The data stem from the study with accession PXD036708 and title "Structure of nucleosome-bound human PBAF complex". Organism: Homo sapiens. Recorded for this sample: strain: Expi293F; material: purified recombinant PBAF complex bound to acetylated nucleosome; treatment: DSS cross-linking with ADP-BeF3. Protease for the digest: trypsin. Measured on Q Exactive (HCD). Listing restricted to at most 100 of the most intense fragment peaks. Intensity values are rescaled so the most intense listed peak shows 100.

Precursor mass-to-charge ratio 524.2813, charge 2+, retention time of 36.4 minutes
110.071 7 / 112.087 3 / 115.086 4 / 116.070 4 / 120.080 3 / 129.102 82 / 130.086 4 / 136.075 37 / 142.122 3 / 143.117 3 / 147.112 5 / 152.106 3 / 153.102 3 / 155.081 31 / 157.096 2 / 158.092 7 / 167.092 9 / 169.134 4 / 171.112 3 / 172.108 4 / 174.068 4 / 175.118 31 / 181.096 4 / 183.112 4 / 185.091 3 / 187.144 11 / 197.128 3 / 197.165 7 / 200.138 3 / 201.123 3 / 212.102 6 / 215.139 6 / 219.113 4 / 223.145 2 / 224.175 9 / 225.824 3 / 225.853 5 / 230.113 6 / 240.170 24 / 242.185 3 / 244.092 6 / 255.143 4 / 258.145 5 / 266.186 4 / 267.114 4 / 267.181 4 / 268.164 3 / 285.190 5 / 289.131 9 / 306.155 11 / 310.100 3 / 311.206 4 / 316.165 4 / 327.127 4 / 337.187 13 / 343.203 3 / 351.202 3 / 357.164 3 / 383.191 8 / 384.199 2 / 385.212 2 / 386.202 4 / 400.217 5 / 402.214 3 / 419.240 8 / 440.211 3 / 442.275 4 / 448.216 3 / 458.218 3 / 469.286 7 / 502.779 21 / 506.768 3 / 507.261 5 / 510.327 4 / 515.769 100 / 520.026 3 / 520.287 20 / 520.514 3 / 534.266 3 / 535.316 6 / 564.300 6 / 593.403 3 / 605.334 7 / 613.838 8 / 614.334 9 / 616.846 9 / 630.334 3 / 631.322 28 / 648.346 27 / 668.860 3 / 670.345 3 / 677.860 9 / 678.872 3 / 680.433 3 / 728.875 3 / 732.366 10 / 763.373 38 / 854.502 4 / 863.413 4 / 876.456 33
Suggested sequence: (carb)-KLDQTIMR (85%); alternatively other (15%)
Mods: carbamylation on the N-terminus | Molecular formula: C43H78N14O14S | Calculated mass: 1046.5543 Da | Precursor mass error: -5.9 ppm | Backbone bonds with an ion: 7 of 7 | Residues whose order the peaks leave open: none
Interpreted peaks:
| m/z | ion |
|---|---|
| 112.087 | R-NH3 immonium |
| 158.092 | y1-NH3 |
| 172.108 | b1 |
| 175.118 | y1 |
| 267.181 | b2-H2O |
| 268.164 | b2-NH3 |
| 285.190 | b2 |
| 289.131 | y2-NH3 |
| 306.155 | y2 |
| 316.165 | y5-NH3^2 |
| 383.191 | b3-NH3 |
| 400.217 | b3 |
| 402.214 | y3-NH3 |
| 419.240 | y3 |
| 515.769 | prec-NH3^2 |
| 520.287 | y4 |
| 630.334 | y5-H2O |
| 631.322 | y5-NH3 |
| 648.346 | y5 |
| 763.373 | y6 |
| 876.456 | y7 |